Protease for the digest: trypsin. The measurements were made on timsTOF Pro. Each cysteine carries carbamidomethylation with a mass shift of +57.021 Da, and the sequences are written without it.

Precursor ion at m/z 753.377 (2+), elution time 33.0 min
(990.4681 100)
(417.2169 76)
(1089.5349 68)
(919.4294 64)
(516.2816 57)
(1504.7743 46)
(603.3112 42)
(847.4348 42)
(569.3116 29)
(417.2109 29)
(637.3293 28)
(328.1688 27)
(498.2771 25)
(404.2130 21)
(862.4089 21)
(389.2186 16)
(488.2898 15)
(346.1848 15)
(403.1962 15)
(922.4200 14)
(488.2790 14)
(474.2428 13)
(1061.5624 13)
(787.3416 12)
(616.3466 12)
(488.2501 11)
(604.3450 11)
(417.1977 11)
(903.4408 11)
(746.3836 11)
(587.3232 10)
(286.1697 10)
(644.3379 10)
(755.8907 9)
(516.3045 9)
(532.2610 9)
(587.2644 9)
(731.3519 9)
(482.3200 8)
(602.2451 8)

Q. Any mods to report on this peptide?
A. None.

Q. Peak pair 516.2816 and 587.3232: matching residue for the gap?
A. The spacing comes out at 71.0416. That corresponds to alanine (A), residue mass 71.0371.

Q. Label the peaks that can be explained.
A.
ion	m/z
b3-H2O+	328.1688
a4+	389.2186
y4+	404.2130
b4+	417.2169
a5+	488.2898
b5-H2O+	498.2771
b5+	516.2816
b6-H2O+	569.3116
b6+	587.3232
y6+	603.3112
a7+	616.3466
y13++	637.3293
b7+	644.3379
y8+	862.4089
b9+	903.4408
y9+	919.4294
y10+	990.4681
y11+	1089.5349

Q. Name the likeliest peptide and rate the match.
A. MTIAVAGCVAQAEGK
ID confidence: 0.99

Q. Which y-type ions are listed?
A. y4, y6, y8, y9, y10, y11 and y13.